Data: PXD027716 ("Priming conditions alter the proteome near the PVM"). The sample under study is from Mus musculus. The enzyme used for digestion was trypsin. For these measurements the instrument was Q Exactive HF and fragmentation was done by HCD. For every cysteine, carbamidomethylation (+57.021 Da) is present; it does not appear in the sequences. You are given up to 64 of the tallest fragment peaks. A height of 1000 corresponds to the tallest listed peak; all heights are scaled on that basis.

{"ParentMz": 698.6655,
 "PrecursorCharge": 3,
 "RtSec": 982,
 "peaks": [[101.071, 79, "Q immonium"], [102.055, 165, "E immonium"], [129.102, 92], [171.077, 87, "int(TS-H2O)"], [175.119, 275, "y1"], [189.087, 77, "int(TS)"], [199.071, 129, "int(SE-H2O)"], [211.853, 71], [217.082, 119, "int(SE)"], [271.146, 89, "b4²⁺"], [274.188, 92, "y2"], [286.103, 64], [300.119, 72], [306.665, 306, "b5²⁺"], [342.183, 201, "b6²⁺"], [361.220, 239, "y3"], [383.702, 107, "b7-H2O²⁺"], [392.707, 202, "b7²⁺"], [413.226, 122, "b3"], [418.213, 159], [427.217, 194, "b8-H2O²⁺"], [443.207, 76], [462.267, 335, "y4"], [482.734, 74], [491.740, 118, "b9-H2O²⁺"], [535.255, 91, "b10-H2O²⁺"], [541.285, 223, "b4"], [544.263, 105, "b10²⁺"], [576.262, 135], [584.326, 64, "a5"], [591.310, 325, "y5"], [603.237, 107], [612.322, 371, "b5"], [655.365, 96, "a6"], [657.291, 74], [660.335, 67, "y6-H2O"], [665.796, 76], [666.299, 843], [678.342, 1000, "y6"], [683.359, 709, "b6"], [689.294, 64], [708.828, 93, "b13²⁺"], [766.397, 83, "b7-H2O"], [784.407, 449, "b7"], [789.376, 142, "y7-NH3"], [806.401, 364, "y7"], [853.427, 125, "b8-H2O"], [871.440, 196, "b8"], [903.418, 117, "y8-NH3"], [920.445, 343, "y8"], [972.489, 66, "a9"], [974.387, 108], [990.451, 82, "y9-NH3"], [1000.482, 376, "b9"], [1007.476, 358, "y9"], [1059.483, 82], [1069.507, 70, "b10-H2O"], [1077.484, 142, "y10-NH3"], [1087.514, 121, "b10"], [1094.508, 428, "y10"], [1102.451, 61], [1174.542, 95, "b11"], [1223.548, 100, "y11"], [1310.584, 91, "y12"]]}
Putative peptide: RQQQAATSESSNQSETSVR
Estimated confidence: almost certain
Elemental formula: C80H136N30O36 | Theoretical neutral mass: 2092.9734 Da | Precursor mass error: +0.6 ppm | Share of listed intensity explained: 82% | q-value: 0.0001 | From protein: E3 ubiquitin-protein ligase HUWE1 (Huwe1, Q7TMY8) | Location: 3788-3806 | Precursor neutral mass: 2092.975 Da